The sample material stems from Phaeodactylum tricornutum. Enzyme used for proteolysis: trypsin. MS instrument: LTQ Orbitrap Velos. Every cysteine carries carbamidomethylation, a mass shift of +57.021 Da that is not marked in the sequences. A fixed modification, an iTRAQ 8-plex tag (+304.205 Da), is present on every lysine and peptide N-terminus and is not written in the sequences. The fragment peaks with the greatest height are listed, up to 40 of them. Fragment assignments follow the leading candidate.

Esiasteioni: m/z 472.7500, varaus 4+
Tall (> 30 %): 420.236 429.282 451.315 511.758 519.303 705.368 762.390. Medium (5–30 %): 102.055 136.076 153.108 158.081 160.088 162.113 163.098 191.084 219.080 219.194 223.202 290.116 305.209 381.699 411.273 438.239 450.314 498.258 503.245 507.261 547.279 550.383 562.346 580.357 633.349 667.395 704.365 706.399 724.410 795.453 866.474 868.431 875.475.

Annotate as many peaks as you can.
* 102.055 = E immonium
* 191.084 = internal M[Oxidation]A-CO
* 219.080 = internal M[Oxidation]A
* 290.116 = internal M[Oxidation]AA
* 305.209 = intact tag
* 420.236 = b1+
* 451.315 = y1+
* 498.258 = y7-H2O++
* 507.261 = y7++
* 519.303 = b2+
* 562.346 = y2-H2O+
* 580.357 = y2+
* 633.349 = b3+
* 667.395 = y3+
* 706.399 = y4-H2O+
* 724.410 = y4+
* 762.390 = b4+
* 795.453 = y5+
* 866.474 = y6+
* 875.475 = b5+

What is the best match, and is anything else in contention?
DVNELM[Oxidation]AAGSEK
How sure: secure

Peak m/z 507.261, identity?
Ion y7++ is the peak at m/z 507.261: the last 7 residues (MAAGSEK), charge 2+.

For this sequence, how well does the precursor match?
Taking 472.7540 as the calculated m/z, the error equals -8.5 ppm.

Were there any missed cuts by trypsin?
None were missed.

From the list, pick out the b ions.
b1, b2, b3, b4 and b5.